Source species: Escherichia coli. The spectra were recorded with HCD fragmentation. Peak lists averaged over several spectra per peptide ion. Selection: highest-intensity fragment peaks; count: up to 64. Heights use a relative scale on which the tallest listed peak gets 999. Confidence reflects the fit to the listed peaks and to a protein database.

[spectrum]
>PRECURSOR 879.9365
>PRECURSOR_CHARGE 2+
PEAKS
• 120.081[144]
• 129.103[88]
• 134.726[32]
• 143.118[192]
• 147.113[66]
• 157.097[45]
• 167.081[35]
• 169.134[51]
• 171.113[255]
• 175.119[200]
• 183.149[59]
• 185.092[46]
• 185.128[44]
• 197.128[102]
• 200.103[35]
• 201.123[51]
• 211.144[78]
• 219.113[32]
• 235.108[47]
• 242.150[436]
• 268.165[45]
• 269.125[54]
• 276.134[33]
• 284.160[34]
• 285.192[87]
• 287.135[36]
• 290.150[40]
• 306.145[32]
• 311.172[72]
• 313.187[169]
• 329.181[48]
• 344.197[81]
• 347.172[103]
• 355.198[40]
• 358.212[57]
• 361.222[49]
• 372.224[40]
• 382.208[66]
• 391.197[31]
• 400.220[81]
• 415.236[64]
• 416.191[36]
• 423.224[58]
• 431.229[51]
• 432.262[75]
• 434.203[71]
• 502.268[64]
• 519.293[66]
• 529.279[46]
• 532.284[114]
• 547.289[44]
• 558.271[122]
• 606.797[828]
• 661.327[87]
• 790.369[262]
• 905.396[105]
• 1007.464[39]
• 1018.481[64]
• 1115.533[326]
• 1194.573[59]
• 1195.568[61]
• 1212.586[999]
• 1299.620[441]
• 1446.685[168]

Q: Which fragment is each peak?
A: 120.081 [immonium F] | 143.118 [a2] | 157.097 [internal-SP-CO] | 167.081 [internal-SP-H2O] | 171.113 [b2] | 175.119 [y1] | 183.149 [internal-PL-CO] | 185.092 [internal-SP] | 185.128 [internal-IA] | 211.144 [internal-PL] | 219.113 [internal-AF] | 235.108 [internal-FS] | 242.150 [b3] | 285.192 [a4] | 290.150 [internal-AAF] | 306.145 [internal-AFS] | 313.187 [b4] | 361.222 [y3] | 423.224 [internal-PPLD] | 519.293 [a6] | 529.279 [b6-H2O] | 532.284 [y5] | 547.289 [b6] | 558.271 [y10^2+] | 606.797 [y11^2+] | 661.327 [y6] | 790.369 [y7] | 905.396 [y8] | 1018.481 [y9] | 1115.533 [y10] | 1194.573 [y11-H2O] | 1195.568 [y11-NH3] | 1212.586 [y11] | 1299.620 [y12] | 1446.685 [y13]

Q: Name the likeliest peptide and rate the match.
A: GIAAFSPPLDEEGNSVR
Estimated confidence: firm

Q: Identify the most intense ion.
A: m/z 1212.586, ion y11, the last 11 residues (PPLDEEGNSVR), charge 1+.